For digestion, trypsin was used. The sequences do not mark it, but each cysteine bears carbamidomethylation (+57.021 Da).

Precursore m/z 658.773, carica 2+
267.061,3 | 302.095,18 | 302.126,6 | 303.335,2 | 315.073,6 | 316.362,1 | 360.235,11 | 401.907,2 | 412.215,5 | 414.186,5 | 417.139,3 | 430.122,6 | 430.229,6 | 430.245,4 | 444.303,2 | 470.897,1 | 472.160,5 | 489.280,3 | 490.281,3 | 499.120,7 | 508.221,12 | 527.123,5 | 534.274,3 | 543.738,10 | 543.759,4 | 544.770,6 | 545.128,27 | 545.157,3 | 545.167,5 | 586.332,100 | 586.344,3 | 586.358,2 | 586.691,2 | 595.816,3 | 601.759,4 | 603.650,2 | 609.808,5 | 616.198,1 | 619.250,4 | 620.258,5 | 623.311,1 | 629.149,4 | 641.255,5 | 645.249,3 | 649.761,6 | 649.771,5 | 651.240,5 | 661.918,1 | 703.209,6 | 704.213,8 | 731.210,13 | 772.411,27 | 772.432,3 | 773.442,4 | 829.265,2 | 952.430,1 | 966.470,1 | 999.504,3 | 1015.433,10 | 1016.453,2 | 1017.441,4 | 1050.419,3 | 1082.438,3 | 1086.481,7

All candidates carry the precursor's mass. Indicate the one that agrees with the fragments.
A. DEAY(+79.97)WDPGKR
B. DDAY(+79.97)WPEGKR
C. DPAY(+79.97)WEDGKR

DDAY(+79.97)WPEGKR, candidate B.

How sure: 99%
Fragment assignments:
302.095	b(3)
315.073	internal AY(+79.97)
360.235	y(3)
489.280	y(4)
508.221	y(7)++
527.123	b(4)-H2O
543.738	y(8)++
545.128	b(4)
586.332	y(5)
649.761	parent-H2O++
703.209	a(5)
731.210	b(5)
772.411	y(6)
1015.433	y(7)
1086.481	y(8)